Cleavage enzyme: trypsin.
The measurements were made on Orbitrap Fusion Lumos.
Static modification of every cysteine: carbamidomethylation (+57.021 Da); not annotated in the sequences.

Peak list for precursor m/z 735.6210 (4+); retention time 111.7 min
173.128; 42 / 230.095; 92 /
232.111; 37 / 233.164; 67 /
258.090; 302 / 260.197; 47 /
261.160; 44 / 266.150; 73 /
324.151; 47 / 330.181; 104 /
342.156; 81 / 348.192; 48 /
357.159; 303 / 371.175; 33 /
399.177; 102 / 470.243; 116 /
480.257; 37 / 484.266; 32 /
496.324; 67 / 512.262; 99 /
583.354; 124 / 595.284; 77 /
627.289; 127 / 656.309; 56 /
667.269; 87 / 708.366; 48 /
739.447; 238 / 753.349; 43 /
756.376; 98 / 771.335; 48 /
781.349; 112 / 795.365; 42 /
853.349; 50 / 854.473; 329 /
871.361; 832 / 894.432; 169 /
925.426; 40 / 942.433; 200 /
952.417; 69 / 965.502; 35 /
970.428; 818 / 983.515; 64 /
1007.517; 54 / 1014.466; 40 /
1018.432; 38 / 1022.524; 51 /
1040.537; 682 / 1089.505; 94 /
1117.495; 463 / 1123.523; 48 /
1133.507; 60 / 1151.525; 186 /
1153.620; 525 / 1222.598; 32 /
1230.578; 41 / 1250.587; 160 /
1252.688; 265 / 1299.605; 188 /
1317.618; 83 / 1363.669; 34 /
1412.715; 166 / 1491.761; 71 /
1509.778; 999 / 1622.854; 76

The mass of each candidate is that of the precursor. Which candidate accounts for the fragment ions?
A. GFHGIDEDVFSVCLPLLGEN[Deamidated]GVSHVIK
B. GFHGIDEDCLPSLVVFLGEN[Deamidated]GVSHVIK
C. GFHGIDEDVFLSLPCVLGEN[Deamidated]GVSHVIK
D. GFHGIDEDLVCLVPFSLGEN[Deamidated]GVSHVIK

Candidate C: GFHGIDEDVFLSLPCVLGEN[Deamidated]GVSHVIK.

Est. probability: 99%
Ions assigned: 1509.78 = y(14) | 871.36 = b(8) | 970.43 = b(9) | 1040.54 = y(10) | 1153.62 = y(11) | 1117.50 = b(10) | 854.47 = y(8) | 357.16 = int PCV | 258.09 = int PC | 1252.69 = y(12) | 739.45 = y(7) | 942.43 = a(9) | 1299.61 = b(12)-18 | 1412.72 = y(13) | 627.29 = b(6) | 583.35 = y(5) | 470.24 = int LPCV | 330.18 = int FLS-18 | 399.18 = b(4) | 512.26 = b(5) | 1089.51 = a(10) | 230.10 = int PC-28 | 1317.62 = b(12) | 342.16 = b(3) | 1622.85 = y(15) | 1491.76 = y(14)-18 | 952.42 = b(9)-18 | 496.32 = y(4) | 233.16 = int FL-28 | 983.52 = y(9) | 656.31 = int PCVLGE | 1022.52 = y(10)-18 | 853.35 = b(8)-18 | 348.19 = int FLS | 260.20 = y(2) | 261.16 = int FL | 1230.58 = b(11) | 965.50 = y(9)-18 | 371.18 = int LPC | 484.27 = a(5)